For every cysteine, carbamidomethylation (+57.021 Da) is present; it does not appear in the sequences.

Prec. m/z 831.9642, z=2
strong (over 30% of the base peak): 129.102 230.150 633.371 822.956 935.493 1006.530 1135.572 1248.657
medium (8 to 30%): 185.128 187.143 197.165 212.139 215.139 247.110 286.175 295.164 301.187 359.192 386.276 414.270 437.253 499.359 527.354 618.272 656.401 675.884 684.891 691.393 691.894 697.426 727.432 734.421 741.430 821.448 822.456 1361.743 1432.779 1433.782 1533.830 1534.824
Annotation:
212.139  b2-H2O
230.150  b2
295.164  y2
359.192  b3
675.884  b13-H2O++
684.891  b13++
697.426  b6
741.430  b14++
822.956  p-H2O++
1433.782  y13
Best hit: TKEPLKPATSTITLY [very likely]
Molecular formula: C76H127N17O24
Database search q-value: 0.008
Stretches of unproven order: T1-K2, P4-K6, P7-T13

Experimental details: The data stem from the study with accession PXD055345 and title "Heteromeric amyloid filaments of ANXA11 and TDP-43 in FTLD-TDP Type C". The sample was obtained from Homo sapiens. The enzyme used for digestion was chymotrypsin. Instrument: Q Exactive Plus, HCD.